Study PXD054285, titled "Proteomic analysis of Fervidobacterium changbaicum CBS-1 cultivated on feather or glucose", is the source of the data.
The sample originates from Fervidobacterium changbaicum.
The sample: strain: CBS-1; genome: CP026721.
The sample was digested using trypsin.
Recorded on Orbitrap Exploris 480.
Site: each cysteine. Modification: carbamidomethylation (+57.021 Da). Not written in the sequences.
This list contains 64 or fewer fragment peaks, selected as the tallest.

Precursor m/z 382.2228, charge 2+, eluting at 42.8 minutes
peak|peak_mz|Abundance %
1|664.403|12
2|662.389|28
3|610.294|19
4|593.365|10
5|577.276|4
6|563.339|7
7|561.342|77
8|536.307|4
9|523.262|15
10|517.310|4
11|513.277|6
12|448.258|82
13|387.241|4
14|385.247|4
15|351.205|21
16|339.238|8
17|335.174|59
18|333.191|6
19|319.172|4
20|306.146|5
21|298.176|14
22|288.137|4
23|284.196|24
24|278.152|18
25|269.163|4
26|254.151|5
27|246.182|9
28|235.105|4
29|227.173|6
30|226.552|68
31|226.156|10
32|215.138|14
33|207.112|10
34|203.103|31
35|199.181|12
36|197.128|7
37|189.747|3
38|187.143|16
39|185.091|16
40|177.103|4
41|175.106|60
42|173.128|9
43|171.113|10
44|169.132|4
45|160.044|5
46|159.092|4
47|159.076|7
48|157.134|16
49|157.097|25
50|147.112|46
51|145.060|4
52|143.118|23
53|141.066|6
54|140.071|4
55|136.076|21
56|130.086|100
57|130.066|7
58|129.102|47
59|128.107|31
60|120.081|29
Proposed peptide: TTILGMK
P(correct): 50%
Competing matches: TTLLGMK (50%)
The sequence fits with Ile and with Leu.
Precursor neutral mass: 762.431 Da
Assigned peaks (best match): {"129.102": "y1-H2O", "130.086": "y1-NH3", "143.118": "LG-CO internal", "147.112": "y1", "171.113": "LG internal", "175.106": "a2", "185.091": "b2-H2O", "187.143": "TI-CO internal", "197.128": "TI-H2O internal", "199.181": "IL-CO internal", "203.103": "b2", "215.138": "TI internal", "227.173": "IL internal", "278.152": "y2", "284.196": "ILG internal", "298.176": "b3-H2O", "335.174": "y3", "385.247": "TILG internal", "448.258": "y4", "561.342": "y5", "662.389": "y6"}